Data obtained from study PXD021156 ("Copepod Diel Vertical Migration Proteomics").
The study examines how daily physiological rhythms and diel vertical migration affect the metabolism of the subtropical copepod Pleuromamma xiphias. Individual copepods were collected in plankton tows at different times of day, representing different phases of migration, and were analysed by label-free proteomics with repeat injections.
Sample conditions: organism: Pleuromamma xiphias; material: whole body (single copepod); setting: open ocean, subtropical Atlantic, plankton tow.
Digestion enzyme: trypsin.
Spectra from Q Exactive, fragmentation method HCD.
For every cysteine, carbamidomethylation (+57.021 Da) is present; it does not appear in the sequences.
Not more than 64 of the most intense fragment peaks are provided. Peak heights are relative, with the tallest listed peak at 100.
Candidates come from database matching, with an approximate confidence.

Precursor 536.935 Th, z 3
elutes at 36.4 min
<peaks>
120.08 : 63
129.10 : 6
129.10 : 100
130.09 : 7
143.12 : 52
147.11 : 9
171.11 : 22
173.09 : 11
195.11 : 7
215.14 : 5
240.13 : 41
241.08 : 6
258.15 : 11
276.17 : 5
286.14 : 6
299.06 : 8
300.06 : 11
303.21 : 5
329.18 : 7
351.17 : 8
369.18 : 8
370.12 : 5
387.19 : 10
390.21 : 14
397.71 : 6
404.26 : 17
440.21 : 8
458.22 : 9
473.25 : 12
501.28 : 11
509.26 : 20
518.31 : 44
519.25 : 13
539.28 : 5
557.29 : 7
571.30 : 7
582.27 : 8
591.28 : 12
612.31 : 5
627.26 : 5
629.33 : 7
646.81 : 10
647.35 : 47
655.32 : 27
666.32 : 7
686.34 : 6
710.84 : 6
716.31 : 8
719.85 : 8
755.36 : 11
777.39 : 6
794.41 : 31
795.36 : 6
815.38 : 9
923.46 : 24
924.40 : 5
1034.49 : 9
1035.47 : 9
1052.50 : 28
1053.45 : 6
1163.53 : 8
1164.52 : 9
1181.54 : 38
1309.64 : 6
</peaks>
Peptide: none found